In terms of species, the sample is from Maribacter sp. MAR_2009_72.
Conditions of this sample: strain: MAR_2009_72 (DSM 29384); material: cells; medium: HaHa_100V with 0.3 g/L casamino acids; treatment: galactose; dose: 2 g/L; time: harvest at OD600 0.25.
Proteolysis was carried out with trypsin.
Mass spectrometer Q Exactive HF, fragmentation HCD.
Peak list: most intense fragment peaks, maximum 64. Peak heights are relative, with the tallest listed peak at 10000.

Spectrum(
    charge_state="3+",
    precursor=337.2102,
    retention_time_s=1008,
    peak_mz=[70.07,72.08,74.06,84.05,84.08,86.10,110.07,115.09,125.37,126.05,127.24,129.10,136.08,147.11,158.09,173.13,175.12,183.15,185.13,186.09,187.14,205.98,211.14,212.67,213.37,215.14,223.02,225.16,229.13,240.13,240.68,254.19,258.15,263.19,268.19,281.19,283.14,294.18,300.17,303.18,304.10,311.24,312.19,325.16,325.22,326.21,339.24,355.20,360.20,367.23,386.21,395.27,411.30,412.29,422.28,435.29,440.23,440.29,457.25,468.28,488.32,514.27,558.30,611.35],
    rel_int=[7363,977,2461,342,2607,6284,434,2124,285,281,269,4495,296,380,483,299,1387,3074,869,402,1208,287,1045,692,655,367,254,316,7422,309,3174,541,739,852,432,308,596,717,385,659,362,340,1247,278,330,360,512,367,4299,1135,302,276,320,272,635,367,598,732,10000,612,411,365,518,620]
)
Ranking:
1) LKPITPGQR (secure)
Modified residues: none; Elemental formula: C45H80N14O12; Calculated monoisotopic mass: 1008.6080 Da; Intensity explained: 69%; Measured neutral mass: 1008.609 Da; Stretches of unproven order: L1-P3
Fragment assignments:
| m/z | ion |
|---|---|
| 70.07 | immonium P |
| 74.06 | immonium T |
| 84.05 | immonium Q-NH3 |
| 84.08 | immonium K-NH3 |
| 86.10 | immonium L/I |
| 158.09 | y1-NH3+ |
| 175.12 | y1+ |
| 183.15 | internal PI-CO |
| 186.09 | internal GQ |
| 187.14 | internal IT-CO |
| 211.14 | internal PI |
| 215.14 | internal IT |
| 225.16 | b2-NH3+ |
| 229.13 | y4++ |
| 268.19 | b5-H2O++ |
| 283.14 | internal PGQ |
| 294.18 | internal PIT-H2O |
| 303.18 | y2+ |
| 311.24 | a3+ |
| 312.19 | internal PIT |
| 339.24 | b3+ |
| 360.20 | y3+ |
| 435.29 | b4-NH3+ |
| 440.23 | y4-NH3+ |
| 440.29 | internal KPIT |
| 457.25 | y4+ |
| 558.30 | y5+ |